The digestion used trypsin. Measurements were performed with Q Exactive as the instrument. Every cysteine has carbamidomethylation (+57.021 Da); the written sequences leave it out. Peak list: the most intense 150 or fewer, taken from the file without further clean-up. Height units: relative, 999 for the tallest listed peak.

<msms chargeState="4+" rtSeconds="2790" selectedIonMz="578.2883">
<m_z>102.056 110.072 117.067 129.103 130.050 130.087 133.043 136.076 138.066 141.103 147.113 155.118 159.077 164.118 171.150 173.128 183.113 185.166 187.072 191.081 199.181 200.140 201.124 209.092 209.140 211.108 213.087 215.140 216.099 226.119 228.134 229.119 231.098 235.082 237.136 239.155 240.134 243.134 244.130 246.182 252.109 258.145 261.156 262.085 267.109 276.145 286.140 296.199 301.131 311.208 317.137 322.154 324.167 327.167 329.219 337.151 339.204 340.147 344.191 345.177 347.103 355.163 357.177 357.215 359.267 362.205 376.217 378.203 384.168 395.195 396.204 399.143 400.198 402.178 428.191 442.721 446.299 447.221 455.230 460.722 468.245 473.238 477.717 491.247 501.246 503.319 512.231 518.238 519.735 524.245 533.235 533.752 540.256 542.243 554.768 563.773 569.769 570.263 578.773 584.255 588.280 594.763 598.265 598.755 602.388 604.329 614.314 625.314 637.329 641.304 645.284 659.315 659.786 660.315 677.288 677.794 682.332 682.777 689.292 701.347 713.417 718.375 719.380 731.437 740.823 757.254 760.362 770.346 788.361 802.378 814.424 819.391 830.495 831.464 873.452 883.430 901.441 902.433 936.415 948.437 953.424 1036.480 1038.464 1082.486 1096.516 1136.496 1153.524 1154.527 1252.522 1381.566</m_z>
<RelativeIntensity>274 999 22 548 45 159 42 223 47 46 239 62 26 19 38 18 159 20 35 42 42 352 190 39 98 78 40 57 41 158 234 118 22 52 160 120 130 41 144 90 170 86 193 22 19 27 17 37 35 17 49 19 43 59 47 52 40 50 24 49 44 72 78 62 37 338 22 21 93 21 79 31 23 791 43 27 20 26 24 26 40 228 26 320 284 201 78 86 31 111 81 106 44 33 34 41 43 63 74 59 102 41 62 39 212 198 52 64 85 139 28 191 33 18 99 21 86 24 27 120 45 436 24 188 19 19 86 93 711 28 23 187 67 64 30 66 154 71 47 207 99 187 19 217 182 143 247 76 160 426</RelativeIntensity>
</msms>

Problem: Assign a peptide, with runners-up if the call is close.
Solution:
- HNM(+15.99)ILGHESCGEVVEVGSLVK (secure)

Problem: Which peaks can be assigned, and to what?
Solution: y1 147.113; y2 246.182; y3 359.267; y4 446.299; y5 503.319; y6 602.388; y7 731.437; y8 830.495; b2 252.109; b3 399.143; b4 512.231; b5 625.314; b6 682.332; b7 819.391; b8 948.437; b9++ 518.238; b11 1252.522; b12 1381.566; b13++ 740.823; y1-H2O 129.103; y1-NH3 130.087; y4-NH3++ 215.140; y7-H2O 713.417; y7-H2O++ 357.215; b2-NH3 235.082; b12-NH3++ 682.777; int VGS-H2O 226.119; int GSL-H2O 240.134; int VGS 244.130; int GSL 258.145; int GEV 286.140; int CGE 347.103; imm(E) 102.056; imm(H) 110.072; imm(C(cam)) 133.043
Probably mixed in: TYHVSAELINIETNK/3 at m/z 577.97, with y2 261.156; y3 362.205; b3 402.178; y4 491.247; b4 501.246; b5 588.280; y5 604.329; b6 659.315; y6 718.375; b7 788.361; y7 831.464; b8 901.441